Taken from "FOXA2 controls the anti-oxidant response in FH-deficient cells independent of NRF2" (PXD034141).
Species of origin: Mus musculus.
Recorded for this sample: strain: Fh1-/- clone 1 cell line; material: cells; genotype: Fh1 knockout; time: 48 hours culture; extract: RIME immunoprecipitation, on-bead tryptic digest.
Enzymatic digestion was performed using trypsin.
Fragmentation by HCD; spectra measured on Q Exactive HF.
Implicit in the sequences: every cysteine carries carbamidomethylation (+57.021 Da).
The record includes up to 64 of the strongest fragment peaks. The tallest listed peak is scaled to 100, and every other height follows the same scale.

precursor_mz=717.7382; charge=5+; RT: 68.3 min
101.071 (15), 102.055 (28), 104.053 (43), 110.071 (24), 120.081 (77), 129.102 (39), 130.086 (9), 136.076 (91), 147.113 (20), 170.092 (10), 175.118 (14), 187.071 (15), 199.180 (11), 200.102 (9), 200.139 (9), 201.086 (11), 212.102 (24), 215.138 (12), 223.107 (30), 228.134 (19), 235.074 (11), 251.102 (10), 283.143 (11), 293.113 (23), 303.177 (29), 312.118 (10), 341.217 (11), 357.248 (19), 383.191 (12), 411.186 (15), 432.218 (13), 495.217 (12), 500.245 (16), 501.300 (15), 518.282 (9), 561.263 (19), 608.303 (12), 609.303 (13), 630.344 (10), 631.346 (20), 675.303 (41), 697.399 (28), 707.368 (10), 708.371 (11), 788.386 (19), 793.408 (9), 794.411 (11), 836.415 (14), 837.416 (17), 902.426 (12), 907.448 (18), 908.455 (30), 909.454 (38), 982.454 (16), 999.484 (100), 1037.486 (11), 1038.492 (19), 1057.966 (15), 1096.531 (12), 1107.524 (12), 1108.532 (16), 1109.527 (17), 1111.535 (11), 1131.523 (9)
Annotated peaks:
y1 +R: 175.12
y2 +Q: 303.18
y3 +E: 432.22
y4 +E: 561.26
y5 +N: 675.30
y6 +L: 788.39
y7 +N: 902.43
y8 +P: 999.48
y8 2+: 500.25
b2 +AD: 187.07
b18 2+: 1057.97
y8-NH3: 982.45
internal-AQ: 200.10
internal-LN-CO: 200.14
internal-PN: 212.10
internal-LN: 228.13
internal-YE: 293.11
internal-ILN: 341.22
immonium Q: 101.07
immonium E: 102.06
immonium M: 104.05
immonium F: 120.08
immonium Y: 136.08
Top hit: ADAQQN[+0.9840]KFNKDQQSAFYEILNMPNLNEEQR
Est. probability: 35%
Other contenders: ADAQQNKFN[+0.9840]KDQQSAFYEILNMPNLNEEQR (prob. 30%); ADAQQNKFNKDQQ[+0.9840]SAFYEILNMPNLNEEQR (prob. 5%); ADAQQ[+0.9840]NKFNKDQQSAFYEILNMPNLNEEQR (prob. 5%)
Same sequence; the site is what is uncertain.